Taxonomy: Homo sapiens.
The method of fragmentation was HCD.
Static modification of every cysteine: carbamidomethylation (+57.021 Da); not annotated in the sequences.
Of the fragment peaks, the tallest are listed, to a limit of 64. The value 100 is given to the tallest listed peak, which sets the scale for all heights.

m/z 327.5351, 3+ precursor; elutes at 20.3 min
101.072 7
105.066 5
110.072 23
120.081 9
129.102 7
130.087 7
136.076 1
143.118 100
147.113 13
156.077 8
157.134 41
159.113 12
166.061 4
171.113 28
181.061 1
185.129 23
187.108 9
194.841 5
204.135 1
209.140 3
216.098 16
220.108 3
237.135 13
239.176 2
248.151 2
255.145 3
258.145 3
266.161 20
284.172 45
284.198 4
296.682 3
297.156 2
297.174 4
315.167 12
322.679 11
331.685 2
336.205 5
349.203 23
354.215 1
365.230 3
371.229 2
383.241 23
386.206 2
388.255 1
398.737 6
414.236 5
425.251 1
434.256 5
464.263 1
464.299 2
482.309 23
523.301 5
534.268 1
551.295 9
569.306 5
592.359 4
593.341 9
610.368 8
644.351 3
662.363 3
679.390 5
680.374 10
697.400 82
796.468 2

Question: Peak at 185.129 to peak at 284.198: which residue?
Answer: The distance between the peaks is 99.069, which fits the residue mass of valine (V), 99.068.

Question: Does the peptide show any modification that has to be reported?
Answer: No, none.

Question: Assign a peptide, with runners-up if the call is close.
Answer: LAVSQVVHK (confidence 0.99)

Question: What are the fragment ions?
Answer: Imm-Q 101.072, Imm-H 110.072, y1-H2O 129.102, y1-NH3 130.087, int. AV-CO 143.118, y1 147.113, a2 157.134, int. VS-CO 159.113, int. AV 171.113, b2 185.129, int. VS 187.108, int. VH-CO 209.140, int. SQ 216.098, int. VH 237.135, int. AVS 258.145, y2-H2O 266.161, y2 284.172, b3 284.198, int. VSQ-H2O 297.156, y5-NH3++ 297.174, int. VSQ 315.167, int. VVH 336.205, y6++ 349.203, y3-H2O 365.230, b4 371.229, y3 383.241, int. AVSQ 386.206, y7++ 398.737, int. VSQV 414.236, y8-H2O++ 425.251, y8++ 434.256, int. QVVH 464.263, y4-H2O 464.299, y4 482.309, y5-NH3 593.341, y5 610.368, y6-H2O 679.390, y6-NH3 680.374, y6 697.400, y7 796.468